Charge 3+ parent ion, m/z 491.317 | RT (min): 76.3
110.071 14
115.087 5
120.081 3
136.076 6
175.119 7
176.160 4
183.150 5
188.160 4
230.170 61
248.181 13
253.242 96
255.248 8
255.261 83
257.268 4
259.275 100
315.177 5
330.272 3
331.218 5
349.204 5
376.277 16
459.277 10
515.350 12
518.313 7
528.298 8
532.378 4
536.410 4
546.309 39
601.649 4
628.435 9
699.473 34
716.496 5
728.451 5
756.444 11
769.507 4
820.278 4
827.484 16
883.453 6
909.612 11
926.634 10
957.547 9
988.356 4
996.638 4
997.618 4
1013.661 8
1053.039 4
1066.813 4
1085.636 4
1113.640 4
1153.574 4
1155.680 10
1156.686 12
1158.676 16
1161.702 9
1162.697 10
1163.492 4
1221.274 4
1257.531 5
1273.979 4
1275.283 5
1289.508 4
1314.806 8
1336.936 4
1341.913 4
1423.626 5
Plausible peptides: {"[TMT6plex]-TQSPIALRK[TMT6plex]": "99%"}
Mods: a TMT 6/10/11-plex tag on the N-terminus and a TMT 6/10/11-plex tag on K9
Formula: C60[13C]8H120N16[15N]2O17
Theoretical neutral mass: 1470.9288 Da
Intensity explained: 34%
Backbone bonds with an ion: 7 of 8
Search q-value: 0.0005
Precursor neutral mass: 1470.929 Da
Order not fixed by the main ion series: P4-I5
Assignments:
ion	m/z
tag ion	230.17
b1	331.22
y1	376.28
b2	459.28
y2-NH3	515.35
a3	518.31
b3-H2O	528.30
y2	532.38
b3	546.31
y3-NH3	628.44
y4-NH3	699.47
y4	716.50
a5	728.45
b5	756.44
b6	827.48
y6-NH3	909.61
y6	926.63
y7-NH3	996.64
y7	1013.66

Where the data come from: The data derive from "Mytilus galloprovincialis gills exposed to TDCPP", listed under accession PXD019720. Sample organism: Mytilus galloprovincialis. Recorded for this sample: run type: fraction series; material: gills; mixed conditions: control, solvent control (acetone) and TDCPP 10 µg/L at 7 and 28 days; extract: high pH reversed-phase peptide fraction; fraction: fraction 8. The protein sample was treated with trypsin for digestion. Spectra were acquired on LTQ Orbitrap Elite.